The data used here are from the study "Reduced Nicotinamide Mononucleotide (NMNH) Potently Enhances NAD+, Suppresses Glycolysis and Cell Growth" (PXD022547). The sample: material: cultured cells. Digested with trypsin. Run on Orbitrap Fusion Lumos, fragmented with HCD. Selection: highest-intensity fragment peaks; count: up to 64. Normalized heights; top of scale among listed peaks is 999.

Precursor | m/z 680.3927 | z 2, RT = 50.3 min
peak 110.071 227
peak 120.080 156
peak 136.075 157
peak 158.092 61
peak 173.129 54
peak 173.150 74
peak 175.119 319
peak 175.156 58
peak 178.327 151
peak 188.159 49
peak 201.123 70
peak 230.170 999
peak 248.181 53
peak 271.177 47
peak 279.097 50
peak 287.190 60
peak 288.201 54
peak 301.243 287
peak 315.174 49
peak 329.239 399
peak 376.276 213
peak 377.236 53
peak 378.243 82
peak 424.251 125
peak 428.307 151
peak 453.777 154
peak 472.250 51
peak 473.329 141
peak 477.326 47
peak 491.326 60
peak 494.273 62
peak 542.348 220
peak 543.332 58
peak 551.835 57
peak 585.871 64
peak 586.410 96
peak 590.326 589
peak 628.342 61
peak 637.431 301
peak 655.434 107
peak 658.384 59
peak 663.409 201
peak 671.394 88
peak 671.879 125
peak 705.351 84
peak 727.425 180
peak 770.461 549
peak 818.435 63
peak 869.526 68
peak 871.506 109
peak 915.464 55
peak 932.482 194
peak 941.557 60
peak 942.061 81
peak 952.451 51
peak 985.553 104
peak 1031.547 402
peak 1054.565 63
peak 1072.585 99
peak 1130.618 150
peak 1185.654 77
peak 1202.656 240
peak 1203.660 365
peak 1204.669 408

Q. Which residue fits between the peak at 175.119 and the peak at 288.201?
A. Peak-to-peak difference 113.082; matches leucine or isoleucine (L/I), residue mass 113.084.

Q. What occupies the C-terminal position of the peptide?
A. Arginine, written R.

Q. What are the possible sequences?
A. (+229.16)-VVNIDTNSLR
Reliability: 0.99
Close rivals: none

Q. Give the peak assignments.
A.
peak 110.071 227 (n/a)
peak 120.080 156 (n/a)
peak 136.075 157 (n/a)
peak 158.092 61 (y(1)-NH3)
peak 173.129 54 (internal SL-CO)
peak 173.150 74 (n/a)
peak 175.119 319 (y(1))
peak 175.156 58 (n/a)
peak 178.327 151 (n/a)
peak 188.159 49 (n/a)
peak 201.123 70 (internal SL)
peak 230.170 999 (cleaved tag)
peak 248.181 53 (n/a)
peak 271.177 47 (y(2)-NH3)
peak 279.097 50 (n/a)
peak 287.190 60 (n/a)
peak 288.201 54 (y(2))
peak 301.243 287 (a(1))
peak 315.174 49 (n/a)
peak 329.239 399 (b(1))
peak 376.276 213 (n/a)
peak 377.236 53 (n/a)
peak 378.243 82 (n/a)
peak 424.251 125 (n/a)
peak 428.307 151 (b(2))
peak 453.777 154 (n/a)
peak 472.250 51 (y(4)-NH3)
peak 473.329 141 (n/a)
peak 477.326 47 (n/a)
peak 491.326 60 (n/a)
peak 494.273 62 (n/a)
peak 542.348 220 (b(3))
peak 543.332 58 (n/a)
peak 551.835 57 (n/a)
peak 585.871 64 (n/a)
peak 586.410 96 (n/a)
peak 590.326 589 (y(5))
peak 628.342 61 (n/a)
peak 637.431 301 (n/a)
peak 655.434 107 (b(4))
peak 658.384 59 (n/a)
peak 663.409 201 (n/a)
peak 671.394 88 (prec-H2O++)
peak 671.879 125 (prec-NH3++)
peak 705.351 84 (y(6))
peak 727.425 180 (n/a)
peak 770.461 549 (b(5))
peak 818.435 63 (y(7))
peak 869.526 68 (n/a)
peak 871.506 109 (b(6))
peak 915.464 55 (n/a)
peak 932.482 194 (y(8))
peak 941.557 60 (n/a)
peak 942.061 81 (n/a)
peak 952.451 51 (n/a)
peak 985.553 104 (b(7))
peak 1031.547 402 (y(9))
peak 1054.565 63 (b(8)-H2O)
peak 1072.585 99 (b(8))
peak 1130.618 150 (n/a)
peak 1185.654 77 (n/a)
peak 1202.656 240 (n/a)
peak 1203.660 365 (n/a)
peak 1204.669 408 (n/a)

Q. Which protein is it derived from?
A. Nuclear receptor coactivator 3 (NCOA3, Q9Y6Q9), residues 277 to 286.